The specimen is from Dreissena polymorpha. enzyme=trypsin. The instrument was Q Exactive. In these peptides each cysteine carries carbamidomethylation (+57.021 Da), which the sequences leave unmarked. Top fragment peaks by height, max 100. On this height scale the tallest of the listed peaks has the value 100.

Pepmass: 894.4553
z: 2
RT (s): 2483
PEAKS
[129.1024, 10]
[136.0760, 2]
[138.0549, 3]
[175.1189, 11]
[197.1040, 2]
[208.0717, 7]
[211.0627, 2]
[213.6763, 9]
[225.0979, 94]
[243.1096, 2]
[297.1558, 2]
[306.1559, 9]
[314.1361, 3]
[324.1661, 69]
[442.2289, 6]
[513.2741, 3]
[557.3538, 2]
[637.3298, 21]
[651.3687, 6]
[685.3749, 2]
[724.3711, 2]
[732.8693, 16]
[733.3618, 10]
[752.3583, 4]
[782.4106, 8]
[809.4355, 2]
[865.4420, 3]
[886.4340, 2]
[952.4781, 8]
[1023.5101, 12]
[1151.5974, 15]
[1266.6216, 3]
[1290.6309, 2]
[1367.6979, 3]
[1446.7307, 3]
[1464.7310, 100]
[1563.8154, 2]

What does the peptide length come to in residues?
It has 16 residues.

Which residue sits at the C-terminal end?
The residue is arginine (R).

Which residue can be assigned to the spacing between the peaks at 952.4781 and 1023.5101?
Delta = 71.0320; match: alanine (A) (residue mass 71.0371).

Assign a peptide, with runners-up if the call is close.
SHVPTDKASIDSFVER [0.90]

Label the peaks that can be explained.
{"175.1189": "y1", "197.1040": "a2", "225.0979": "b2", "306.1559": "b3-H2O", "314.1361": "internal PTD", "324.1661": "b3", "442.2289": "internal PTDK", "637.3298": "y5", "732.8693": "y13²⁺", "752.3583": "y6", "782.4106": "y14²⁺", "865.4420": "y7", "952.4781": "y8", "1023.5101": "y9", "1151.5974": "y10", "1266.6216": "y11", "1446.7307": "y13-H2O", "1464.7310": "y13"}